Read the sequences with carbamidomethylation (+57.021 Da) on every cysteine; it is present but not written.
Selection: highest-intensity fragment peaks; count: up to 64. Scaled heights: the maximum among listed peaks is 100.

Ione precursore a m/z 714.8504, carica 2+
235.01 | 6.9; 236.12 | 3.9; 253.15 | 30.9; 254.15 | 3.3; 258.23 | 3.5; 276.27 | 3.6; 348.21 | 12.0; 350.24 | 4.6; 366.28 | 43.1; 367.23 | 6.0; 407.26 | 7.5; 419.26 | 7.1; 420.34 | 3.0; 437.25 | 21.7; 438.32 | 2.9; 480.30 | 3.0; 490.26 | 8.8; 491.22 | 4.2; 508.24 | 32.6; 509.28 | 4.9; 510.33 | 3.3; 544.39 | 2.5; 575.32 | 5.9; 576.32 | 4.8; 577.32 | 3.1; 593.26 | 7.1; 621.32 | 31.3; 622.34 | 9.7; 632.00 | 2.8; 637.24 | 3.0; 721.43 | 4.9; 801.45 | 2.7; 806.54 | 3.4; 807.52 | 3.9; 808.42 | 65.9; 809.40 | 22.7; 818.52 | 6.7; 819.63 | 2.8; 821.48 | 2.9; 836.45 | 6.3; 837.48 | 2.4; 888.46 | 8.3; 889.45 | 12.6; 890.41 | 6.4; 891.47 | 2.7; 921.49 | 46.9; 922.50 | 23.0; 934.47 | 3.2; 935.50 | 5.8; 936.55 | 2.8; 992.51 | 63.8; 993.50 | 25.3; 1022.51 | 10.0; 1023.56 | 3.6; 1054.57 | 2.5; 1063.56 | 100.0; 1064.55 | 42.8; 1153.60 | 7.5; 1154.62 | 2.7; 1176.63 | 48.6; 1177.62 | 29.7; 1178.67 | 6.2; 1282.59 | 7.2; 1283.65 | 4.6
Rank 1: DHLAALSQWMEK
ID confidence: secure
Formula: C63H97N17O19S; Monoisotopic mass: 1427.6867 Da; Precursor error: -0.3 ppm; Intensity explained: 88%; Backbone bonds with an ion: 10 of 11; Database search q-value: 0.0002; Order not shown by the fragments: D1-H2
Peaks accounted for:
mz,ion
276.27,y2
407.26,y3
593.26,y4
721.43,y5
808.42,y6
921.49,y7
992.51,y8
1063.56,y9
1176.63,y10
253.15,b2
366.28,b3
437.25,b4
508.24,b5
621.32,b6
836.45,b8
1022.51,b9
1153.60,b10
1282.59,b11
258.23,y2-H2O
575.32,y4-H2O
348.21,b3-H2O
419.26,b4-H2O
490.26,b5-H2O
818.52,b8-H2O
480.30,a5
367.23,b3 iso1
438.32,b4 iso1
509.28,b5 iso1
622.34,b6 iso1
809.40,y6 iso1
819.63,b8-H2O iso1
837.48,b8 iso1
922.50,y7 iso1
993.50,y8 iso1
1023.56,b9 iso1
1064.55,y9 iso1
1154.62,b10 iso1
1177.62,y10 iso1
1283.65,b11 iso1

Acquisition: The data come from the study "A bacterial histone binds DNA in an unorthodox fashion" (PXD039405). Sample conditions: organism: Bdellovibrio bacteriovorus; material: cells; extract: sucrose gradient top fraction (soluble cytosolic proteins); method: LTQ Orbitrap Velos, CID, 120 min stepped gradient. Enzymatic digestion was performed using trypsin. Note that fragmentation was by CID. Low-resolution MS/MS; allow 0.5 m/z on fragment masses.